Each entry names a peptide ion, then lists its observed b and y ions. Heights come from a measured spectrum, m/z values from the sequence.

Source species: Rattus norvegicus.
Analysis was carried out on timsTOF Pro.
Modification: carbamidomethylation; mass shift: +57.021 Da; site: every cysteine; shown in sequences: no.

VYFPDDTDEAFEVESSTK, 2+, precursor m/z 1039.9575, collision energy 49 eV
263.139 96 b2
335.193 66 y3
410.207 100 b3
422.225 78 y4
551.267 75 y5
650.336 29 y6
779.378 75 y7
838.362 67 b7
926.447 31 y8
953.389 25 b8
997.484 11 y9
1126.526 84 y10
1300.537 77 b11
1342.601 51 y12
1669.708 36 y15

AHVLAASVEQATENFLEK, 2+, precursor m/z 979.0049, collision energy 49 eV
209.103 25 b2
276.155 5 y2
308.172 100 b3
389.239 17 y3
421.256 26 b4
492.293 41 b5
536.308 8 y4
563.330 82 b6
650.351 11 y5
650.362 9 b7
749.430 17 b8
779.393 5 y6
878.473 11 b9
880.441 8 y7
951.478 10 y8
1006.532 17 b10
1077.569 10 b11
1079.537 19 y9
1178.616 9 b12
1208.579 24 y10
1307.648 15 y11
1307.659 5 b13
1394.680 17 y12
1465.717 19 y13
1536.754 10 y14
1649.838 2 y15
1681.854 9 b16

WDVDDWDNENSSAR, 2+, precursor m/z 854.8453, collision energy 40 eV
246.156 75 y2
302.114 100 b2
333.188 32 y3
401.182 40 b3
420.220 56 y4
516.209 55 b4
534.263 50 y5
631.236 44 b5
663.306 95 y6
777.349 70 y7
817.315 17 b6
892.375 71 y8
932.342 17 b7
1046.385 26 b8
1078.455 74 y9
1193.482 32 y10
1308.509 36 y11
1376.503 25 b11
1407.577 21 y12
1522.604 14 y13

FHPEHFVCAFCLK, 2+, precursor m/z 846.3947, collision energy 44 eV
285.135 100 b2
420.228 55 y3
511.230 40 b4
567.296 37 y4
638.333 71 y5
795.357 42 b6
798.364 49 y6
894.426 35 b7
897.432 40 y7
1044.500 18 y8
1054.456 33 b8
1310.602 23 y10
1407.655 43 y11